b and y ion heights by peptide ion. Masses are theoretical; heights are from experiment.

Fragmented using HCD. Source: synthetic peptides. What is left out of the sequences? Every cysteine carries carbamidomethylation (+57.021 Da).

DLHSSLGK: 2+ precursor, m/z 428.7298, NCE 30
| 147.113 | 24 | = y1,
| 204.134 | 33 | = y2,
| 229.118 | 5 | = b2,
| 314.674 | 100 | = y6++,
| 317.218 | 8 | = y3,
| 366.177 | 27 | = b3,
| 371.216 | 18 | = y7++,
| 404.250 | 12 | = y4,
| 453.209 | 8 | = b4,
| 491.282 | 58 | = y5,
| 540.241 | 8 | = b5,
| 628.341 | 38 | = y6,
| 653.325 | 2 | = b6,
| 710.347 | 5 | = b7

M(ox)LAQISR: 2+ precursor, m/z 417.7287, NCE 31
| 175.119 | 24 | = y1,
| 261.127 | 17 | = b2,
| 262.151 | 15 | = y2,
| 332.164 | 13 | = b3,
| 375.235 | 18 | = y3,
| 503.294 | 40 | = y4,
| 574.331 | 100 | = y5,
| 687.415 | 16 | = y6

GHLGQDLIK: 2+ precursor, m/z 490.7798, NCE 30
| 147.113 | 27 | = y1,
| 195.088 | 100 | = b2,
| 260.197 | 10 | = y2,
| 304.643 | 2 | = b6++,
| 308.172 | 31 | = b3,
| 361.185 | 2 | = b7++,
| 365.193 | 2 | = b4,
| 373.281 | 8 | = y3,
| 462.269 | 15 | = y8++,
| 488.308 | 3 | = y4,
| 493.252 | 3 | = b5,
| 608.279 | 12 | = b6,
| 673.388 | 43 | = y6,
| 721.363 | 16 | = b7,
| 786.472 | 51 | = y7,
| 834.447 | 8 | = b8

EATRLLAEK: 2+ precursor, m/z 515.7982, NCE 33
| 147.113 | 74 | = y1,
| 201.087 | 10 | = b2,
| 276.155 | 24 | = y2,
| 286.164 | 2 | = b5++,
| 347.193 | 25 | = y3,
| 378.224 | 2 | = b7++,
| 451.277 | 18 | = y8++,
| 458.236 | 13 | = b4,
| 460.277 | 6 | = y4,
| 571.320 | 14 | = b5,
| 573.361 | 13 | = y5,
| 684.404 | 43 | = b6,
| 729.462 | 3 | = y6,
| 755.441 | 79 | = b7,
| 830.509 | 17 | = y7,
| 884.484 | 100 | = b8,
| 901.547 | 8 | = y8

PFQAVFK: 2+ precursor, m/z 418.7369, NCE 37
| 147.113 | 69 | = y1,
| 245.128 | 36 | = b2,
| 294.181 | 100 | = y2,
| 373.187 | 66 | = b3,
| 393.250 | 26 | = y3,
| 444.224 | 45 | = b4,
| 464.287 | 28 | = y4,
| 543.293 | 2 | = b5,
| 592.345 | 12 | = y5,
| 739.414 | 24 | = y6

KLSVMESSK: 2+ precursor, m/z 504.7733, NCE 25
| 147.113 | 9 | = y1,
| 234.145 | 4 | = y2,
| 242.186 | 11 | = b2,
| 321.177 | 9 | = y3,
| 329.218 | 3 | = b3,
| 450.219 | 2 | = y4,
| 581.260 | 11 | = y5,
| 680.328 | 10 | = y6,
| 688.370 | 7 | = b6,
| 767.360 | 100 | = y7,
| 862.434 | 7 | = b8,
| 880.444 | 76 | = y8

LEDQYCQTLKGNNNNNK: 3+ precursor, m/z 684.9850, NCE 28
| 147.113 | 4 | = y1,
| 243.134 | 50 | = b2,
| 261.156 | 6 | = y2,
| 358.161 | 12 | = b3,
| 359.167 | 2 | = y6++,
| 375.199 | 9 | = y3,
| 451.726 | 6 | = y8++,
| 486.219 | 5 | = b4,
| 489.242 | 4 | = y4,
| 508.268 | 4 | = y9++,
| 558.791 | 6 | = y10++,
| 603.284 | 5 | = y5,
| 622.821 | 6 | = y11++,
| 649.283 | 4 | = b5,
| 702.836 | 32 | = y12++,
| 717.327 | 4 | = y6,
| 774.349 | 25 | = y7,
| 784.368 | 48 | = y13++,
| 839.878 | 20 | = b14++,
| 848.397 | 21 | = y14++,
| 896.900 | 4 | = b15++,
| 902.444 | 16 | = y8,
| 905.910 | 100 | = y15++,
| 953.921 | 2 | = b16++,
| 970.432 | 37 | = y16++,
| 1015.528 | 6 | = y9,
| 1116.576 | 8 | = y10,
| 1244.634 | 3 | = y11,
| 1404.665 | 5 | = y12,
| 1567.728 | 2 | = y13

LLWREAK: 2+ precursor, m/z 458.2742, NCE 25
| 147.113 | 27 | = y1,
| 218.150 | 44 | = y2,
| 227.175 | 24 | = b2,
| 345.190 | 10 | = y5++,
| 401.732 | 35 | = y6++,
| 503.294 | 4 | = y4,
| 689.373 | 100 | = y5,
| 698.398 | 47 | = b5,
| 769.436 | 26 | = b6,
| 802.457 | 28 | = y6

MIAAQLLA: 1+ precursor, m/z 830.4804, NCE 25
| 203.139 | 1 | = y2,
| 245.132 | 7 | = b2,
| 316.169 | 12 | = b3,
| 316.223 | 2 | = y3,
| 387.206 | 14 | = b4,
| 444.282 | 7 | = y4,
| 515.265 | 48 | = b5,
| 586.356 | 2 | = y6,
| 628.349 | 100 | = b6,
| 741.433 | 35 | = b7

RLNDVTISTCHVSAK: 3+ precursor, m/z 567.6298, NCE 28
| 147.113 | 26 | = y1,
| 218.150 | 7 | = y2,
| 271.158 | 3 | = y5++,
| 299.669 | 6 | = b5++,
| 305.182 | 15 | = y3,
| 350.193 | 33 | = b6++,
| 351.174 | 6 | = y6++,
| 384.235 | 4 | = b3,
| 401.697 | 14 | = y7++,
| 404.250 | 8 | = y4,
| 445.213 | 43 | = y8++,
| 450.251 | 7 | = b8++,
| 499.262 | 55 | = b4,
| 501.755 | 22 | = y9++,
| 541.309 | 16 | = y5,
| 552.279 | 16 | = y10++,
| 598.331 | 56 | = b5,
| 601.814 | 5 | = y11++,
| 649.320 | 17 | = b11++,
| 698.854 | 13 | = b12++,
| 699.378 | 100 | = b6,
| 701.340 | 25 | = y6,
| 742.370 | 14 | = b13++,
| 777.888 | 8 | = b14++,
| 802.388 | 51 | = y7,
| 812.462 | 28 | = b7,
| 889.420 | 89 | = y8,
| 899.495 | 6 | = b8,
| 1000.542 | 3 | = b9,
| 1002.504 | 23 | = y9,
| 1103.551 | 12 | = y10,
| 1160.573 | 5 | = b10

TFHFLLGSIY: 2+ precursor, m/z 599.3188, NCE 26
| 182.081 | 99 | = y1,
| 249.123 | 1 | = b2,
| 295.165 | 23 | = y2,
| 380.213 | 1 | = b6++,
| 382.197 | 2 | = y3,
| 386.182 | 6 | = b3,
| 439.219 | 3 | = y4,
| 452.240 | 14 | = b8++,
| 508.782 | 4 | = b9++,
| 533.251 | 10 | = b4,
| 552.303 | 3 | = y5,
| 646.335 | 21 | = b5,
| 665.387 | 1 | = y6,
| 759.419 | 33 | = b6,
| 812.455 | 1 | = y7,
| 816.440 | 24 | = b7,
| 903.472 | 100 | = b8,
| 949.514 | 1 | = y8,
| 1016.556 | 17 | = b9

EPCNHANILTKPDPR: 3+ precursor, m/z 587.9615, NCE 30
| 175.119 | 6 | = y1,
| 227.103 | 1 | = b2,
| 242.629 | 1 | = y4++,
| 272.172 | 100 | = y2,
| 306.677 | 1 | = y5++,
| 412.161 | 1 | = b7++,
| 468.703 | 1 | = b8++,
| 484.251 | 7 | = y4,
| 612.346 | 1 | = y5,
| 631.354 | 1 | = y11++,
| 713.394 | 8 | = y6,
| 745.856 | 5 | = b13++,
| 826.478 | 2 | = y7,
| 936.399 | 1 | = b8,
| 1049.483 | 2 | = b9,
| 1150.531 | 1 | = b10